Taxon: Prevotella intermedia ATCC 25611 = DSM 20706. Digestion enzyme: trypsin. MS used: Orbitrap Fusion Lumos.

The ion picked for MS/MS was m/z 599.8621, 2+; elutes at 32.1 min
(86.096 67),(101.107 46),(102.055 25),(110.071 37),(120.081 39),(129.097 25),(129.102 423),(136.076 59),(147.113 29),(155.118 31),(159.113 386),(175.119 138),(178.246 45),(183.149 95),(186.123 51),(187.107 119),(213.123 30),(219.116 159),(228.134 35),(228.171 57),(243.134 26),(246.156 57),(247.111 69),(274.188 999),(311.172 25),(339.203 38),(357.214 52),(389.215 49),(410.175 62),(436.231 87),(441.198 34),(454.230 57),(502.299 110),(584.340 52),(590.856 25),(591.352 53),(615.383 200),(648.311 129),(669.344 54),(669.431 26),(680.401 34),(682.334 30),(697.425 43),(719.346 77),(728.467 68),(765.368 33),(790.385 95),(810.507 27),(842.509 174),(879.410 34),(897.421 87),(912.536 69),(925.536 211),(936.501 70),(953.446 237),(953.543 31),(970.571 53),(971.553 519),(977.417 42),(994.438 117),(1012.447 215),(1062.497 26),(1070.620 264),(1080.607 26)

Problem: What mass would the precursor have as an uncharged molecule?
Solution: M = (m/z − 1.00728) × 2 = 1197.710 Da.

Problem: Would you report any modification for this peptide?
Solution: Yes, record deamidation on Q3.

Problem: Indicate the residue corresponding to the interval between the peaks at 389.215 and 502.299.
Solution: The step is 113.084; leucine or isoleucine (L/I) has residue mass 113.084 and matches it.

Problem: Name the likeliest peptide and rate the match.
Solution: KVQ[Deamidated]NLIIDVR (confident)

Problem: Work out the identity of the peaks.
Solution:
* 175.119 = y1+ +R
* 274.188 = y2+ +V
* 389.215 = y3+ +D
* 502.299 = y4+ +I
* 615.383 = y5+ +I
* 728.467 = y6+ +L
* 842.509 = y7+ +N
* 971.553 = y8+ +Q[Deamidated]
* 1070.620 = y9+ +V
* 228.171 = b2+ +KV
* 357.214 = b3+ +Q[Deamidated]
* 584.340 = b5+ +NL
* 697.425 = b6+ +I
* 810.507 = b7+ +I
* 925.536 = b8+ +D
* 953.543 = y8-H2O+
* 339.203 = b3-H2O+
* 454.230 = b4-NH3+
* 680.401 = b6-NH3+
* 101.107 = a1+
* 669.431 = a6+
* 590.856 = precursor-H2O++
* 591.352 = precursor-NH3++
* 228.134 = internal NL
* 86.096 = imm. L/I

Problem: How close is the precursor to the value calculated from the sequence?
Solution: The calculated m/z is 599.8613, so the error is +1.3 ppm.

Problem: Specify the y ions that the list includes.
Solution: y1, y2, y3, y4, y5, y6, y7, y8 and y9.

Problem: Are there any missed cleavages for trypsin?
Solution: Total missed: 1 (after K1).